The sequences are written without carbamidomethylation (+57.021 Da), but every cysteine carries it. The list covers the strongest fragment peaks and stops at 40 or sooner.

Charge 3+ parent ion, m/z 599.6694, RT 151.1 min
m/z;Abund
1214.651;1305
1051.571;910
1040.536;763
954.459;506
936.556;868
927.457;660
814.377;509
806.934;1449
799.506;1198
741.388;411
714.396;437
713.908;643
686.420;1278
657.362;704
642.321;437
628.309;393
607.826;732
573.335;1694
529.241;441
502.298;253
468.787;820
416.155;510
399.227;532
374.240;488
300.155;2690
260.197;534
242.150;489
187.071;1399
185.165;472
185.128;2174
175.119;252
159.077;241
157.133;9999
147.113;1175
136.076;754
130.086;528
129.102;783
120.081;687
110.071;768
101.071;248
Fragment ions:
147.113	y1 +K
260.197	y2 +I
374.240	y3 +N
502.298	y4 +Q
573.335	y5 +A
686.420	y6 +I
799.506	y7 +L
936.556	y8 +H
468.787	y8++
1214.651	y10 +YD
607.826	y10++
657.362	y11++ +V
713.908	y12++ +L
806.934	y14++ +GE
185.128	b2 +AI
242.150	b3 +G
129.102	y1-H2O
130.086	y1-NH3
157.133	a2
159.077	internal GE-CO
187.071	internal GE
300.155	internal IGE
399.227	internal GELV
416.155	internal YDH
529.241	internal YDHL
101.071	imm. Q
110.071	imm. H
136.076	imm. Y
Proposed peptide: AIGELVYDHLIAQNIK (confidence 99%)
Modified residues: none
Chemical formula: C82H133N21O24
Calculated mass: 1795.9832 Da
Share of listed intensity explained: 84%
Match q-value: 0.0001
Observed mass: 1795.986 Da
Residues the ladder does not order: A1-I2, Y7-D8

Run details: Proteins were cut into peptides with trypsin. Data acquired on Q Exactive.